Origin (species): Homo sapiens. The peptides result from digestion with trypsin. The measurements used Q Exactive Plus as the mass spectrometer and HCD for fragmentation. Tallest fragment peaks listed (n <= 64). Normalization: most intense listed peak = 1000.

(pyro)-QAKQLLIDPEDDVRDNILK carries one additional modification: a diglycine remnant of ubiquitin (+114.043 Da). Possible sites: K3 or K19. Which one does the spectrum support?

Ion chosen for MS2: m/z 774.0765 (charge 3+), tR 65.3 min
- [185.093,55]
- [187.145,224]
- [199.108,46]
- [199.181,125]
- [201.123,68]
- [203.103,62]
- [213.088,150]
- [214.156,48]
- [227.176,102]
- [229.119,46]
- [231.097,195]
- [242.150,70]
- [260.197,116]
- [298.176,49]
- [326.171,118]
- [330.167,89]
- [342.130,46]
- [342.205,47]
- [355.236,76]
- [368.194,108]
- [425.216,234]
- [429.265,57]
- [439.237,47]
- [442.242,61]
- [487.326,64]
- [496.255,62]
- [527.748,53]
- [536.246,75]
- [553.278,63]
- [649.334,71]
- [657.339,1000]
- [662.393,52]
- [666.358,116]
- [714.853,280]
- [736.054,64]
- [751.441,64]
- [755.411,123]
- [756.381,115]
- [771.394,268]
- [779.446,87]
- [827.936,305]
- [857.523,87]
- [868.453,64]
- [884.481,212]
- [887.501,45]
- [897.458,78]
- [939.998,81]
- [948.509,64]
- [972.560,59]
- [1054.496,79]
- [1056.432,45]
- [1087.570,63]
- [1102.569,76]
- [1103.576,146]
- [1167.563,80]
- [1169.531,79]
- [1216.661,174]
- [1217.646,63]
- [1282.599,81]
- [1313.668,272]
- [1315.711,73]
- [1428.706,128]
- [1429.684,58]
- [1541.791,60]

Position of the modification: K3. Written out: (pyro)-QAK(gg)QLLIDPEDDVRDNILK. y11^2 at 657.339, y12^2 at 714.853 and y14^2 at 827.936 can be matched with the modification on K3, but not with it on K19.

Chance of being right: 99%
Annotation:
260.197,y2
187.145,y3^2
487.326,y4
857.523,y7
429.265,y7^2
972.560,y8
1087.570,y9
1313.668,y11
657.339,y11^2
1428.706,y12
714.853,y12^2
1541.791,y13
771.394,y13^2
827.936,y14^2
884.481,y15^2
948.509,y16^2
425.216,b3
553.278,b4
666.358,b5
779.446,b6
939.998,y16-17^2
536.246,b4-17
649.334,b5-17
185.093,DP-28 internal
199.181,LL-28 internal
201.123,ID-28 internal
213.088,DP internal
214.156,QL-28 internal
227.176,LL internal
229.119,ID internal
242.150,QL internal
326.171,IDP internal
342.130,DPE internal
342.205,LID internal
355.236,QLL internal
442.242,AK(gg)Q internal